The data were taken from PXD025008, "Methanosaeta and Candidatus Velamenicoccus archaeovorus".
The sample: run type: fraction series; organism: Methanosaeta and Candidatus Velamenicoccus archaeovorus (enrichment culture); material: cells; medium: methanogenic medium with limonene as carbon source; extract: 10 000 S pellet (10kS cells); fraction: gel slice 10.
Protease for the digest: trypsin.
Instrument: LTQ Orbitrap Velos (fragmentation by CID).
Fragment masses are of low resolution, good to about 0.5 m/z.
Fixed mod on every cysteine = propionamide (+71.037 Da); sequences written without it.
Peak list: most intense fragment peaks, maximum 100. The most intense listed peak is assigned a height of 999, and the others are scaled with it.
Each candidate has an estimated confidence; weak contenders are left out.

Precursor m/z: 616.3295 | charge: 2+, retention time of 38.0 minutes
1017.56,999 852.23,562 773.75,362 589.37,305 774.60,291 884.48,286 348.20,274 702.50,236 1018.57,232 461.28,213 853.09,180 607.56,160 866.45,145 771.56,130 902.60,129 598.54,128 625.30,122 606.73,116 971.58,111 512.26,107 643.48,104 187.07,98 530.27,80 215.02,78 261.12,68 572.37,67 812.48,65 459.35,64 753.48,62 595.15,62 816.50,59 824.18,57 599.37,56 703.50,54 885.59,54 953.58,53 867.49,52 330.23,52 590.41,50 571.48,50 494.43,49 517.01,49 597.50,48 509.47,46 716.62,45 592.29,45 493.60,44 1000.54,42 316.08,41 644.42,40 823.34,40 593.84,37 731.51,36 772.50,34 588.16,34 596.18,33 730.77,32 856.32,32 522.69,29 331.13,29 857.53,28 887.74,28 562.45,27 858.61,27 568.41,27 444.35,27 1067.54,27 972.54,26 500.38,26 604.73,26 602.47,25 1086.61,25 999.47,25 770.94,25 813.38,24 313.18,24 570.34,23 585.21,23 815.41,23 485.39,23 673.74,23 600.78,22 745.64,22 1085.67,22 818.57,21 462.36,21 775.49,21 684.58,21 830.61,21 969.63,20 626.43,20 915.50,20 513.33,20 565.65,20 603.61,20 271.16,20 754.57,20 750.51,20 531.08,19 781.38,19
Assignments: 261.12 [y(2) +NK], 348.20 [y(3) +S], 461.28 [y(4) +I], 589.37 [y(5) +Q], 702.50 [y(6) +L], 902.60 [y(8) +EA], 1017.56 [y(9) +D], 459.35 [b(4)], 530.27 [b(5) +A], 643.48 [b(6) +L], 771.56 [b(7) +Q], 884.48 [b(8) +I], 971.58 [b(9) +S], 1085.67 [b(10) +N], 572.37 [y(5)-NH3], 1000.54 [y(9)-NH3], 512.26 [b(5)-H2O], 625.30 [b(6)-H2O], 753.48 [b(7)-H2O], 866.45 [b(8)-H2O], 953.58 [b(9)-H2O], 1067.54 [b(10)-H2O], 187.07 [a(2)], 607.56 [parent-H2O 2+], 462.36 [y(4) iso1], 513.33 [b(5)-H2O iso1], 531.08 [b(5) iso1], 590.41 [y(5) iso1], 626.43 [b(6)-H2O iso1], 644.42 [b(6) iso1], 703.50 [y(6) iso1], 754.57 [b(7)-H2O iso1], 772.50 [b(7) iso1], 972.54 [b(9) iso1], 1018.57 [y(9) iso1]
Candidate peptides:
1. TIDEALQISNK (0.99)
Elemental formula: C52H90N14O20; Theoretical neutral mass: 1230.6456 Da; Mass error: -0.9 ppm; Bond coverage: 9 of 10; Neutral mass: 1230.644 Da; Order not shown by the fragments: T1-I2